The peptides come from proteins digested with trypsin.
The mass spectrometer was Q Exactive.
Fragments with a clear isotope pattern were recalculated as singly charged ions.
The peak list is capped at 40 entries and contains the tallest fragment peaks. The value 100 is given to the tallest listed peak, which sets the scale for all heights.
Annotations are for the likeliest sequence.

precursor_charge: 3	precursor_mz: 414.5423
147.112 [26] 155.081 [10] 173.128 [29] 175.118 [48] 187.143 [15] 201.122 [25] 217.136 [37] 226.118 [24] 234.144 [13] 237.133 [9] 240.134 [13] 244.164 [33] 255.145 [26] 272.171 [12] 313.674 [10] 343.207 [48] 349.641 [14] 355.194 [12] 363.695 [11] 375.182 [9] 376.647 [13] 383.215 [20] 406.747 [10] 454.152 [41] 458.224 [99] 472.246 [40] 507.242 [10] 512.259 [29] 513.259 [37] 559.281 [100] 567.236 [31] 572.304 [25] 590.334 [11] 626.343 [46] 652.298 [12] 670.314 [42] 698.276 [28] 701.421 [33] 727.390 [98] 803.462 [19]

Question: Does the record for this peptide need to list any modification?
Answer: No, none.

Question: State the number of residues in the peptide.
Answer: Peptide length = 11 residues.

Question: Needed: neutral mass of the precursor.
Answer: 1240.605 Da, i.e. (m/z − 1.00728) × 3.

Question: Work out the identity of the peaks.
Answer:
175.12 y1 +R
272.17 y2 +P
343.21 y3 +A
472.25 y4 +E
559.28 y5 +S
458.22 b4
255.15 y2-17
670.31 y6-17
240.13 b2-18

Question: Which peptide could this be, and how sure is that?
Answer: KEEAPQSEAPR
Certainty: almost certain
Close rivals: none in contention

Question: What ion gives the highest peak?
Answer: The m/z 559.281 peak is y5, meaning the last 5 residues (SEAPR), charge 1+.

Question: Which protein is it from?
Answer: Protein ITPRID2 (ITPRID2, P28290), residues 809 to 819.

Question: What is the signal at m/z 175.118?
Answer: That peak, m/z 175.118, is y1: the last residue (R), charge 1+.

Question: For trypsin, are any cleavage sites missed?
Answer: Yes: after K1 (1 in all).